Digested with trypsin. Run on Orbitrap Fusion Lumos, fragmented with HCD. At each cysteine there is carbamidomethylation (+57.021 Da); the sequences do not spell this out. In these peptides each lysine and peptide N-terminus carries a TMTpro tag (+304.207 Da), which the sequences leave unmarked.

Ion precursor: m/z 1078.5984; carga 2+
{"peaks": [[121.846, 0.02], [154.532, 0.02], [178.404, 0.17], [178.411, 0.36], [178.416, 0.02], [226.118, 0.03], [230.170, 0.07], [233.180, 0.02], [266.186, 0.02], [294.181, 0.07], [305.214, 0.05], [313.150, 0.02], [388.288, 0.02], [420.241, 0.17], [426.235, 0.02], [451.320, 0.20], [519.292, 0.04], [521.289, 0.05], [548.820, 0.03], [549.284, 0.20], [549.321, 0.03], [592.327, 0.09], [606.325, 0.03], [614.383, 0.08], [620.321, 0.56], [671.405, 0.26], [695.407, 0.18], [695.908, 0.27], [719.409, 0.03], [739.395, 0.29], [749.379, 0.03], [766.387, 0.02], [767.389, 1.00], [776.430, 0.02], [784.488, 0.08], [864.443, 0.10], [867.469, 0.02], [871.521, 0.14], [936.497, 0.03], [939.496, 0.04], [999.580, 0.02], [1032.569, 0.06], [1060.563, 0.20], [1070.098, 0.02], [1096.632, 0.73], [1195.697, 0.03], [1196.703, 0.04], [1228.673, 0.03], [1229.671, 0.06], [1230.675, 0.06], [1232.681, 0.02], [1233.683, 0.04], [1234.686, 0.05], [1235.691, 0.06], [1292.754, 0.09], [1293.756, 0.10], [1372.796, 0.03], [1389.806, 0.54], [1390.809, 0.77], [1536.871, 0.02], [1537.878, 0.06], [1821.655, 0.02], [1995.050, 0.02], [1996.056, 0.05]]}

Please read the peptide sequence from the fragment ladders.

Precursor m/z = 1078.5984, charge = 2+, neutral mass = 2155.182 Da.

y series | from C-terminus | start H2O + H+ (19.018):
y1 451.320: +432.302 = K(+304.21)
y2 614.383: +163.063 = Y
y3 671.405: +57.022 = G
y4 784.488: +113.083 = L/I
y5 871.521: +87.033 = S
y6 999.580: +128.059 = Q
y7 1096.632: +97.052 = P
y8 1195.697: +99.065 = V
y9 1292.754: +97.057 = P
y10 1389.806: +97.052 = P
y11 1536.871: +147.065 = F
From the end of the y ladder to the whole peptide (MH+): 619.32 = perhaps E + W, after taking off the terminal +304.21 (order unknown)

In the b series, reading runs from the N-terminus and begins at a proton (1.007):
b1 420.241: +419.234 = D with the terminal +304.21
b2 549.284: +129.043 = E
b3 620.321: +71.037 = A
b4 767.389: +147.068 = F
b5 864.443: +97.054 = P
b7 1060.563: +196.120 = perhaps P + V (order unknown)

DEAFPPVPQSLGYK is the matched peptide, and its calculated mass is 2155.181 Da. Caveat: nothing in these steps tells L from I.

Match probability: 99%
Assigned peaks: 767.39 (b4+), 1390.81 (y10+ iso1), 1096.63 (y7+), 620.32 (b3+), 1389.81 (y10+), 739.40 (a4+), 695.91 (y10++ iso1), 671.41 (y3+), 451.32 (y1+), 1060.56 (b7+), 549.28 (b2+), 695.41 (y10++), 420.24 (b1+), 871.52 (y5+), 1293.76 (y9+ iso1), 864.44 (b5+), 592.33 (a3+), 1292.75 (y9+), 614.38 (y2+), 784.49 (y4+), 294.18 (internal PPV), 1032.57 (a7+), 305.21 (intact tag), 521.29 (a2+), 1196.70 (y8+ iso1), 519.29 (internal PPVPQ), 1195.70 (y8+), 549.32 (y7++ iso1), 749.38 (b4-H2O+), 548.82 (y7++), 606.33 (internal PPVPQS), 226.12 (internal PQ), 313.15 (internal PQS), 1536.87 (y11+), 426.24 (internal PQSL), 999.58 (y6+)